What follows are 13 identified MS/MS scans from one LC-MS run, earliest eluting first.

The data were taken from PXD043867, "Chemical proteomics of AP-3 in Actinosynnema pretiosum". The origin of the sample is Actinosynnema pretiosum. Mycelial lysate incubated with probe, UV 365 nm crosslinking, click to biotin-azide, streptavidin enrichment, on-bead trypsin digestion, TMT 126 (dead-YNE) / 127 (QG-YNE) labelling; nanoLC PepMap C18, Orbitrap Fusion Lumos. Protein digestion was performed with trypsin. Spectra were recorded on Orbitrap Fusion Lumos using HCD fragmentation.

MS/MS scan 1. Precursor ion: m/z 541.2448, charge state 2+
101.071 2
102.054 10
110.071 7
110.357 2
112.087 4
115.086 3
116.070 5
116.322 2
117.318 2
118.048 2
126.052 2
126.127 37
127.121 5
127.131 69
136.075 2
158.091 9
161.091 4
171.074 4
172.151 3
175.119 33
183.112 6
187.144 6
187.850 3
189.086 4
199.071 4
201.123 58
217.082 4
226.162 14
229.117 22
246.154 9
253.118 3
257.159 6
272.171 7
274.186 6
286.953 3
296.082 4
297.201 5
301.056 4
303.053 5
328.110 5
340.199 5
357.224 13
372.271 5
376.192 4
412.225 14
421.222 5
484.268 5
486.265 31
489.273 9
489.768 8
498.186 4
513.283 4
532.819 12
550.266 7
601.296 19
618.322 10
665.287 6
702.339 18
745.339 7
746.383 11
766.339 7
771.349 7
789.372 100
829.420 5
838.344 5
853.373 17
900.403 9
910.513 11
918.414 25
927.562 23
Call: VESTDEM(ox)VR 99%
Share of listed intensity explained: 50%
Protein's organism: Actinosynnema pretiosum
Observed mass: 1080.475 Da
Assignments: {"102.054": "Imm-E", "112.087": "Imm-R-NH3", "158.091": "y1-NH3", "175.119": "y1", "201.123": "a2", "229.117": "b2", "257.159": "y2-NH3", "274.186": "y2", "357.224": "y3-CH4SO", "421.222": "y3", "486.265": "y4-CH4SO", "550.266": "y4", "601.296": "y5-CH4SO", "665.287": "y5", "702.339": "y6-CH4SO", "766.339": "y6", "789.372": "y7-CH4SO", "853.373": "y7", "918.414": "y8-CH4SO"}

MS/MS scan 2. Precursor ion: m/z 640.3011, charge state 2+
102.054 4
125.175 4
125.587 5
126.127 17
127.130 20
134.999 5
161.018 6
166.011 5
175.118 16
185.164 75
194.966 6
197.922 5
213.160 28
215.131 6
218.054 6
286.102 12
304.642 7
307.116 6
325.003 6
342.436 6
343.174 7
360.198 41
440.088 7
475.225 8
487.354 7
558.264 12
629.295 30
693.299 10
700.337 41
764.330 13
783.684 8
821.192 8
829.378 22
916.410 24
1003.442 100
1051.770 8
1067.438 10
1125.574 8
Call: LVSSEAAM(ox)DNAR 99%
Share of listed intensity explained: 72%
Protein's organism: Actinosynnema pretiosum
Observed mass: 1278.588 Da
Assignments: {"102.054": "Imm-E", "175.118": "y1", "185.164": "a2", "213.160": "b2", "343.174": "y3-NH3", "360.198": "y3", "475.225": "y4", "558.264": "y5-CH4SO", "629.295": "y6-CH4SO", "693.299": "y6", "700.337": "y7-CH4SO", "764.330": "y7", "829.378": "y8-CH4SO", "916.410": "y9-CH4SO", "1003.442": "y10-CH4SO", "1067.438": "y10"}

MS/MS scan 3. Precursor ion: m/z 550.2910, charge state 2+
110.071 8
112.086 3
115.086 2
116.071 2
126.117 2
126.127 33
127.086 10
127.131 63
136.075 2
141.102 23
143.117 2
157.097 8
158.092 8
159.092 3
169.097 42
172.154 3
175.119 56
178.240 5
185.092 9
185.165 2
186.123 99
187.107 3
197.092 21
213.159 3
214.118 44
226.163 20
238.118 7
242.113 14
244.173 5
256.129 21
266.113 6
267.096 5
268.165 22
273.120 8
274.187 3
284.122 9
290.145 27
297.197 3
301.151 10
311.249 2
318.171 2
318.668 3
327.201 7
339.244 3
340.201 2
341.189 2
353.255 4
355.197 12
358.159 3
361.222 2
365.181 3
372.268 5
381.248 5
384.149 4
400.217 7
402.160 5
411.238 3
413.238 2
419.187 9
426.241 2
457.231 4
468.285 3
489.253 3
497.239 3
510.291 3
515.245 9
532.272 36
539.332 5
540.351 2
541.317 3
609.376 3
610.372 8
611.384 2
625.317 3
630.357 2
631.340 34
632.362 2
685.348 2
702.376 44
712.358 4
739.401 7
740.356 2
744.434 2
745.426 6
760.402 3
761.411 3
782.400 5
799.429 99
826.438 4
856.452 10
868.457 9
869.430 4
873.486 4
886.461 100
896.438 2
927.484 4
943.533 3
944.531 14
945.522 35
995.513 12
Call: NVSPAVLEDR 99%
Share of listed intensity explained: 68%
Protein's organism: Actinosynnema pretiosum
Observed mass: 1098.567 Da
Assignments: {"112.086": "Imm-R-NH3", "141.102": "PA-CO internal", "157.097": "SP-CO internal", "158.092": "y1-NH3", "169.097": "PA internal", "175.119": "y1", "185.092": "SP internal", "185.165": "VL-CO internal", "186.123": "a2", "187.107": "VS internal", "197.092": "b2-NH3", "213.159": "VL internal", "214.118": "b2", "238.118": "SPA-H2O internal", "256.129": "SPA internal", "268.165": "PAV internal", "273.120": "y2-NH3", "284.122": "b3-NH3", "290.145": "y2", "301.151": "b3", "355.197": "VSPA internal", "358.159": "LED internal", "381.248": "PAVL internal", "400.217": "y7++", "402.160": "y3-NH3", "413.238": "AVLE internal", "419.187": "y3", "457.231": "VLED internal", "510.291": "PAVLE internal", "515.245": "y4-NH3", "532.272": "y4", "625.317": "PAVLED internal", "631.340": "y5", "685.348": "y6-NH3", "702.376": "y6", "782.400": "y7-NH3", "799.429": "y7", "868.457": "y8-H2O", "869.430": "y8-NH3", "886.461": "y8"}

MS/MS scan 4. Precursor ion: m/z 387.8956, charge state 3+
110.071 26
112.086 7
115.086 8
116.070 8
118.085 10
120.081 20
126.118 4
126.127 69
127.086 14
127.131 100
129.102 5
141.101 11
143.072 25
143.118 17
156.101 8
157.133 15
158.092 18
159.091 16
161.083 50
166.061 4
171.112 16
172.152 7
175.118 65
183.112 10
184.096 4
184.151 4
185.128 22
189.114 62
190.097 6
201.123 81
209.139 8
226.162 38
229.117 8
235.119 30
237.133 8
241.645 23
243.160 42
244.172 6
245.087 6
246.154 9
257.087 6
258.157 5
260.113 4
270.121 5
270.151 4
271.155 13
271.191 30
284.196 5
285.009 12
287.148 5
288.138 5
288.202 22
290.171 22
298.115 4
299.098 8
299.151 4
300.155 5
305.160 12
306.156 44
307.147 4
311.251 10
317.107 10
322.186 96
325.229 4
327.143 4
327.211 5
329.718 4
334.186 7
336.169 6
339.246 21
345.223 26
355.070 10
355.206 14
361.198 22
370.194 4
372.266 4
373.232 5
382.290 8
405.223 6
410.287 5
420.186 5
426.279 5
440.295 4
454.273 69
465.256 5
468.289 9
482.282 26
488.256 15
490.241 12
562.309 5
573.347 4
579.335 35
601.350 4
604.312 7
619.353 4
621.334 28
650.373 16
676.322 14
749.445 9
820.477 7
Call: DLLAVAPHVAR 99%
Share of listed intensity explained: 27%
Protein's organism: Actinosynnema pretiosum
Observed mass: 1160.665 Da
Assignments: {"110.071": "Imm-H", "112.086": "Imm-R-NH3", "158.092": "y1-NH3", "175.118": "y1", "201.123": "a2", "229.117": "b2", "241.645": "y4++", "246.154": "y2", "284.196": "LAV internal", "290.171": "y5++", "306.156": "APH internal", "327.211": "y3-H2O", "334.186": "PHV internal", "345.223": "y3", "405.223": "VAPH internal", "465.256": "y4-NH3", "482.282": "y4", "562.309": "y5-NH3", "579.335": "y5", "650.373": "y6", "749.445": "y7", "820.477": "y8"}

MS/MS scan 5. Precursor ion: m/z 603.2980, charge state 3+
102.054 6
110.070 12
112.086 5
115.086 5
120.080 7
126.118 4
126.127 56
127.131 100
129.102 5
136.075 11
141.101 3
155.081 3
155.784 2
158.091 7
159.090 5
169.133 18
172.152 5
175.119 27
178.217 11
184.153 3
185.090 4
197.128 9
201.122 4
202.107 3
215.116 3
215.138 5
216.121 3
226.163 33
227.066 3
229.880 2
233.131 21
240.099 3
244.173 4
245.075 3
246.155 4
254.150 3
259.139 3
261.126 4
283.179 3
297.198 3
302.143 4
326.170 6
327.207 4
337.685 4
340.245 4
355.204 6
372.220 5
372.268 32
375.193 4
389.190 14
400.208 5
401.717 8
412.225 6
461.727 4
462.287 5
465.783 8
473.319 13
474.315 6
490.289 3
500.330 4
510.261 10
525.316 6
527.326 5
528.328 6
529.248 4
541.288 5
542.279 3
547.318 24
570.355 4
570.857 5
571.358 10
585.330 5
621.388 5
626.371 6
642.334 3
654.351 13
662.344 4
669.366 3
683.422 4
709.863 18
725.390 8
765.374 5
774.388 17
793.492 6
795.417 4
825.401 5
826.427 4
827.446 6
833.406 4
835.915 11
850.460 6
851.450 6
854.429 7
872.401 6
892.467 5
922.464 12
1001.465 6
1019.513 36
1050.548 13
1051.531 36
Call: M(ox)LEGWRPPYDATVTR 99%
Share of listed intensity explained: 27%
Protein's organism: Actinosynnema pretiosum
Observed mass: 1806.872 Da
Assignments: {"102.054": "Imm-E", "112.086": "Imm-R-NH3", "136.075": "Imm-Y", "158.091": "y1-NH3", "159.090": "Imm-W", "175.119": "y1", "197.128": "b2-CH4SO", "233.131": "a2", "259.139": "y2-NH3", "261.126": "b2", "326.170": "b3-CH4SO", "400.208": "GWR internal", "510.261": "y9++", "529.248": "EGWR internal", "547.318": "y5", "662.344": "y6", "709.863": "y12++", "765.374": "y13-H2O++", "774.388": "y13++", "825.401": "y7", "922.464": "y8", "1019.513": "y9"}

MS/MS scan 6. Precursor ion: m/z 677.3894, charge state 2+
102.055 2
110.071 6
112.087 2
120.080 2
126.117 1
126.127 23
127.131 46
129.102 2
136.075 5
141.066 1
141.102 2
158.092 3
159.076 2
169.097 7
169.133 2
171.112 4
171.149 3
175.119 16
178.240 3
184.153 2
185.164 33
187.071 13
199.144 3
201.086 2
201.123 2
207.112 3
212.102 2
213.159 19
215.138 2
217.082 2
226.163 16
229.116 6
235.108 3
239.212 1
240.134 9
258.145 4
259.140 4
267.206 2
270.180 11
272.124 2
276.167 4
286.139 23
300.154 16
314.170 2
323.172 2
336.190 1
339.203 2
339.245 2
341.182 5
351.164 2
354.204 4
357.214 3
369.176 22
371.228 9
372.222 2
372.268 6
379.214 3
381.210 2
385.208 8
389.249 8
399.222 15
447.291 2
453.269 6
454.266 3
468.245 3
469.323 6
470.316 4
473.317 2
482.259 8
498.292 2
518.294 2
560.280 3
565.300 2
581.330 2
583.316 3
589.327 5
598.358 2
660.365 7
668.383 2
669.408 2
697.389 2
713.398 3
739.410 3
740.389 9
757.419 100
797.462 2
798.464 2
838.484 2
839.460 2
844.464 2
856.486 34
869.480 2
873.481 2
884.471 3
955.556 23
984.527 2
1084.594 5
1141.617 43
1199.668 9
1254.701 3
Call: VLGEVVPAAEITR 99%
Share of listed intensity explained: 70%
Protein's organism: Actinosynnema pretiosum
Observed mass: 1352.764 Da
Assignments: {"102.055": "Imm-E", "112.087": "Imm-R-NH3", "141.102": "PA-CO internal", "158.092": "y1-NH3", "159.076": "GE-CO internal", "169.097": "PA internal", "171.112": "LG internal", "171.149": "VV-CO internal", "175.119": "y1", "185.164": "a2", "187.071": "GE internal", "199.144": "VV internal", "201.086": "AE internal", "201.123": "EV-CO internal", "213.159": "b2", "215.138": "IT internal", "229.116": "EV internal", "240.134": "PAA internal", "259.140": "y2-NH3", "270.180": "b3", "272.124": "AAE internal", "276.167": "y2", "286.139": "GEV internal", "300.154": "LGE internal", "314.170": "AEI internal", "339.203": "VPAA internal", "369.176": "PAAE internal", "371.228": "a4", "372.222": "y3-NH3", "379.214": "y7++", "381.210": "b4-H2O", "385.208": "GEVV internal", "389.249": "y3", "399.222": "b4", "482.259": "PAAEI internal", "498.292": "b5", "518.294": "y4", "589.327": "y5", "660.365": "y6", "668.383": "precursor-H2O++", "739.410": "y7-H2O", "740.389": "y7-NH3", "757.419": "y7", "839.460": "y8-NH3", "856.486": "y8", "955.556": "y9", "1084.594": "y10", "1141.617": "y11", "1254.701": "y12"}

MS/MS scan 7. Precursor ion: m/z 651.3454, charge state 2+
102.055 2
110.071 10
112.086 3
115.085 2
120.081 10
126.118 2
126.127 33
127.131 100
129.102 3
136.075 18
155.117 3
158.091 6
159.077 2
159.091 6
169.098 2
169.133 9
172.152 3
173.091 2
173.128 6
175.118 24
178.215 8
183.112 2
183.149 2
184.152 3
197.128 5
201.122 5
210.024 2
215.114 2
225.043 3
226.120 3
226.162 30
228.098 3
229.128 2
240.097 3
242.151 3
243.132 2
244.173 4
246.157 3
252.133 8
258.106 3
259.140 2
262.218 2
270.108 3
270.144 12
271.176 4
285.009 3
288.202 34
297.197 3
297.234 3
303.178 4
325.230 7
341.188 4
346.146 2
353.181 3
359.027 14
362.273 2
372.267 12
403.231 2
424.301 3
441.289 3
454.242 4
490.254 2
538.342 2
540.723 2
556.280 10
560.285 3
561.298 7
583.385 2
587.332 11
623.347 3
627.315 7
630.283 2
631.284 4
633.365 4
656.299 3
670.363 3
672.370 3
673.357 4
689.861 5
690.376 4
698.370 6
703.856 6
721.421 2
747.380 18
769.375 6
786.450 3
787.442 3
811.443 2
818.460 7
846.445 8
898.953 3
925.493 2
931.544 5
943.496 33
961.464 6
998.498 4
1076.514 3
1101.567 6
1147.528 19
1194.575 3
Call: LSSAPVWASDIR 99%
Share of listed intensity explained: 26%
Protein's organism: Actinosynnema pretiosum
Observed mass: 1300.676 Da
Assignments: {"112.086": "Imm-R-NH3", "158.091": "y1-NH3", "159.091": "Imm-W", "173.128": "a2", "175.118": "y1", "183.112": "b2-H2O", "201.122": "b2", "270.144": "b3-H2O", "271.176": "y2-NH3", "288.202": "y2", "403.231": "y3", "454.242": "APVW internal", "561.298": "y5", "656.299": "PVWASD internal", "747.380": "y6", "846.445": "y7", "925.493": "y8-H2O", "943.496": "y8", "1101.567": "y10"}

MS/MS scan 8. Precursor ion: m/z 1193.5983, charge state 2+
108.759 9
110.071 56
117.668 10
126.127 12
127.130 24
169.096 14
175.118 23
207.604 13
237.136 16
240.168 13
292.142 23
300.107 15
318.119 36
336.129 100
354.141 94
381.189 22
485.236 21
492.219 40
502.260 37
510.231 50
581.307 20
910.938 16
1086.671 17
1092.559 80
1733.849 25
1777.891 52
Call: ESHVGVPALTSTDYVNTIPTER 90%
Share of listed intensity explained: 72%
Protein's organism: Actinosynnema pretiosum
Observed mass: 2385.182 Da
Assignments: {"110.071": "Imm-H", "169.096": "PA internal", "175.118": "y1", "237.136": "HV internal", "336.129": "b3-H2O", "354.141": "b3", "381.189": "SHVG internal", "485.236": "y4-NH3", "492.219": "b5-H2O", "502.260": "y4", "510.231": "b5", "1092.559": "y9", "1777.891": "y16"}

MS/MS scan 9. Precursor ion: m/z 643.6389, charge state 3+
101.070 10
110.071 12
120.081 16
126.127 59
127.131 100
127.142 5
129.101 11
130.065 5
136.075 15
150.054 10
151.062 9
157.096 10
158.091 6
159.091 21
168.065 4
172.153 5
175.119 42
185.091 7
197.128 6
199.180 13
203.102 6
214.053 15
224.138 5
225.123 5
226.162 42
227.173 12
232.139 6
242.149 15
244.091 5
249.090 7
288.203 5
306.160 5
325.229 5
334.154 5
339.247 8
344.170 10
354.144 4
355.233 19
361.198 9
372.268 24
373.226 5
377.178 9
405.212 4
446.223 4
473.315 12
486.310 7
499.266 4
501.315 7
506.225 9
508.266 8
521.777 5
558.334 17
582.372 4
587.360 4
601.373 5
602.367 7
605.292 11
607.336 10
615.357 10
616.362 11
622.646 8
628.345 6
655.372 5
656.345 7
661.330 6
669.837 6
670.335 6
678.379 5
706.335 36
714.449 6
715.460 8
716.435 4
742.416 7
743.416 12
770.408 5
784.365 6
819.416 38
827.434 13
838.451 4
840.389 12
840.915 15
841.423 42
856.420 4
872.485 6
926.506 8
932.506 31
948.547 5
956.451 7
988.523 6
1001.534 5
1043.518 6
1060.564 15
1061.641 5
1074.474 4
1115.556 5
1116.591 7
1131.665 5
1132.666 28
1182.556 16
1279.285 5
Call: TM(ox)LNDRPEDYAVFWR 99%
Share of listed intensity explained: 22%
Protein's organism: Actinosynnema pretiosum
Observed mass: 1927.895 Da
Assignments: {"120.081": "Imm-F", "136.075": "Imm-Y", "158.091": "y1-NH3", "159.091": "Imm-W", "175.119": "y1", "185.091": "b2-CH4SO", "249.090": "b2", "361.198": "y2", "499.266": "LNDR internal", "508.266": "y3", "607.336": "y4", "661.330": "y10-NH3++", "669.837": "y10++", "670.335": "y10++ M+1", "678.379": "y5", "784.365": "y12++", "840.915": "y13++", "841.423": "y6", "956.451": "y7", "1182.556": "y9"}

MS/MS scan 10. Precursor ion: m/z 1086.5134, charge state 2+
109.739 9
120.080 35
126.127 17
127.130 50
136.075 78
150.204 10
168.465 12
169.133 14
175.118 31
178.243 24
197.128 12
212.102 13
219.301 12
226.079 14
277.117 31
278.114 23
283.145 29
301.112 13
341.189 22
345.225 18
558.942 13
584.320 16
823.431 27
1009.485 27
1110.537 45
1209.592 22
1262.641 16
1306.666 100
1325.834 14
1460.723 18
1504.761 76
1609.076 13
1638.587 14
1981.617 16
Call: GGYFENPTPVTGETFTEVAR 90%
Share of listed intensity explained: 62%
Protein's organism: Actinosynnema pretiosum
Observed mass: 2171.012 Da
Assignments: {"120.080": "Imm-F", "136.075": "Imm-Y", "169.133": "PV-CO internal", "175.118": "y1", "197.128": "PV internal", "212.102": "NP internal", "277.117": "FE internal", "278.114": "b3", "345.225": "y3", "823.431": "y7", "1009.485": "y9", "1110.537": "y10", "1209.592": "y11", "1306.666": "y12", "1504.761": "y14"}

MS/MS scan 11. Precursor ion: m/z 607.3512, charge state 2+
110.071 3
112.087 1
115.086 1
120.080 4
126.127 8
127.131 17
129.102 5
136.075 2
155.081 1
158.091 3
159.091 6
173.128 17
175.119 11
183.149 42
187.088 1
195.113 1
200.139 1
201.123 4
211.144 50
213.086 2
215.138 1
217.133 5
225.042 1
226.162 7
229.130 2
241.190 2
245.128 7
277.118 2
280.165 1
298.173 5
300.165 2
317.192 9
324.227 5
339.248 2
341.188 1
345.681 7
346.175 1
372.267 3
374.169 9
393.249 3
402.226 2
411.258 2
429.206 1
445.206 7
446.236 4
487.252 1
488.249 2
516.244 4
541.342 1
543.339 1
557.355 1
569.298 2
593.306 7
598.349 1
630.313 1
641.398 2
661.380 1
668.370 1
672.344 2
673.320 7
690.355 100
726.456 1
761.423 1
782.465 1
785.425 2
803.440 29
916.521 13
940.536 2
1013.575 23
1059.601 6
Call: SLPLLPFEAAR 99%
Share of listed intensity explained: 80%
Protein's organism: Actinosynnema pretiosum
Observed mass: 1212.688 Da
Assignments: {"112.087": "Imm-R-NH3", "120.080": "Imm-F", "158.091": "y1-NH3", "173.128": "a2", "175.119": "y1", "183.149": "LP-CO internal", "201.123": "b2", "211.144": "LP internal", "217.133": "PF-CO internal", "229.130": "y2-NH3", "245.128": "PF internal", "277.118": "FE internal", "280.165": "b3-H2O", "298.173": "b3", "300.165": "y3-NH3", "317.192": "y3", "324.227": "LPL internal", "345.681": "y6++", "374.169": "PFE internal", "393.249": "b4-H2O", "402.226": "y7++", "411.258": "b4", "429.206": "y4-NH3", "445.206": "PFEA internal", "446.236": "y4", "487.252": "LPFE internal", "516.244": "PFEAA internal", "593.306": "y5", "598.349": "precursor-H2O++", "672.344": "y6-H2O", "690.355": "y6", "785.425": "y7-H2O", "803.440": "y7", "916.521": "y8", "1013.575": "y9"}

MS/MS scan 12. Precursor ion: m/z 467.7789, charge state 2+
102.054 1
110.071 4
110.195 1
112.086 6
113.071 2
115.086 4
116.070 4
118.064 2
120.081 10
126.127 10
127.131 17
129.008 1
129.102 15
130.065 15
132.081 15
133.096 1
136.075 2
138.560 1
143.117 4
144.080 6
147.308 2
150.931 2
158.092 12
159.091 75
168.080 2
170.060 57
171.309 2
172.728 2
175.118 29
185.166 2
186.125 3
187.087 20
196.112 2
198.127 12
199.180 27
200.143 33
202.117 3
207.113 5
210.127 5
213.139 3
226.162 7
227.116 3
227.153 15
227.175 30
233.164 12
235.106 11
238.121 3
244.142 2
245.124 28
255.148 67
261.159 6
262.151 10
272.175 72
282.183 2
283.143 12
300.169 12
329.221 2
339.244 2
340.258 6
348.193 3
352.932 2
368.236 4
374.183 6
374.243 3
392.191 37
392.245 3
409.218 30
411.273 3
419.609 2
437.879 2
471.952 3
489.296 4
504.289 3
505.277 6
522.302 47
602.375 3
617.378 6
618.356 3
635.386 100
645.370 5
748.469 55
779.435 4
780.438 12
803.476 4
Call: WLIIFSR 99%
Share of listed intensity explained: 60%
Protein's organism: Actinosynnema pretiosum
Observed mass: 933.543 Da
Assignments: {"112.086": "Imm-R-NH3", "120.081": "Imm-F", "158.092": "y1-NH3", "159.091": "Imm-W", "175.118": "y1", "199.180": "LI-CO internal", "207.113": "FS-CO internal", "227.175": "LI internal", "233.164": "IF-CO internal", "235.106": "FS internal", "244.142": "y2-H2O", "245.124": "y2-NH3", "261.159": "IF internal", "262.151": "y2", "272.175": "a2", "300.169": "b2", "340.258": "LII internal", "348.193": "IFS internal", "374.243": "IIF internal", "392.191": "y3-NH3", "409.218": "y3", "504.289": "y4-H2O", "505.277": "y4-NH3", "522.302": "y4", "617.378": "y5-H2O", "618.356": "y5-NH3", "635.386": "y5", "748.469": "y6"}

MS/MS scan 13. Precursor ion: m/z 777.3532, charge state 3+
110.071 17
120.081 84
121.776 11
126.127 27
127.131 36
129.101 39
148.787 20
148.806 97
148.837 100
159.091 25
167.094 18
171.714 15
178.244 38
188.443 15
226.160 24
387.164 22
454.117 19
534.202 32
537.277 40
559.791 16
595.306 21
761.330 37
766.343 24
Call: (pyro)-QQFM(ox)QVVEAEVFEGGDAGFSR 90%
Share of listed intensity explained: 31%
Protein's organism: Actinosynnema pretiosum
Observed mass: 2329.038 Da
Assignments: {"120.081": "Imm-F", "387.164": "b3", "534.202": "b4", "537.277": "y5", "761.330": "b6", "766.343": "y8"}